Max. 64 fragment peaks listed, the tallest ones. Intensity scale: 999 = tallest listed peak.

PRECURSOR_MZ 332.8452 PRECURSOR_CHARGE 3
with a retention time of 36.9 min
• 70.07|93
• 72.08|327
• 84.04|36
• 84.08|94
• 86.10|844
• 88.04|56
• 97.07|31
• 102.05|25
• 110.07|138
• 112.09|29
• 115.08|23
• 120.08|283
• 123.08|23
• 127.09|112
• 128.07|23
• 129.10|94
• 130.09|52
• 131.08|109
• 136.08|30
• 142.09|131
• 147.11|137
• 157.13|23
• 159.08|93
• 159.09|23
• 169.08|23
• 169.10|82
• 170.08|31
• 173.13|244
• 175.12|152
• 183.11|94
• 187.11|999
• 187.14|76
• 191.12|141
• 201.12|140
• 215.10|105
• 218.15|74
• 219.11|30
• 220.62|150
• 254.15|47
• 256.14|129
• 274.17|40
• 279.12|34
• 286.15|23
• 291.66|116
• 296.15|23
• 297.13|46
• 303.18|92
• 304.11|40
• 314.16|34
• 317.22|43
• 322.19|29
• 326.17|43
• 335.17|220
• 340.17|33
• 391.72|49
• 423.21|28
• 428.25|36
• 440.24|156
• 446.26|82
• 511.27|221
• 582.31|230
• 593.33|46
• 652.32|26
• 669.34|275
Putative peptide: DVLSAAHQR - confident, 99%
PTMs: none | Chemical formula: C41H69N15O14 | Calculated mass: 995.5148 Da | Matched intensity: 70% | Protein's organism: Mus musculus | Neutral mass: 995.514 Da | Order not fixed by the main ion series: D1-V2
Peak identities: 175.12 y1; 303.18 y2; 440.24 y3; 220.62 y3(2+); 511.27 y4; 256.14 y4(2+); 582.31 y5; 291.66 y5(2+); 669.34 y6; 335.17 y6(2+); 391.72 y7(2+); 215.10 b2; 286.15 y2-NH3; 423.21 y3-NH3; 652.32 y6-NH3; 326.17 y6-H2O(2+); 88.04 a1; 187.11 a2; 131.08 internal-SA-CO; 159.08 internal-SA; 173.13 internal-LS-CO; 183.11 internal-LS-H2O; 201.12 internal-LS; 72.08 Imm-V; 84.04 Imm-Q-NH3; 86.10 Imm-L/I; 110.07 Imm-H; 112.09 Imm-R-NH3

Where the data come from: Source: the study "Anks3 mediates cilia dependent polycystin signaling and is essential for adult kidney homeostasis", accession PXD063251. Sample species: Mus musculus. Conditions of this sample: strain: Pkd1 flox/flox; Pax8rtTA; TetOCre; material: primary kidney cell culture; extract: anti-Anks3 immunoprecipitate, 75 kDa gel band. Enzymatic digestion was performed using trypsin. Analysis was carried out on Q Exactive Plus.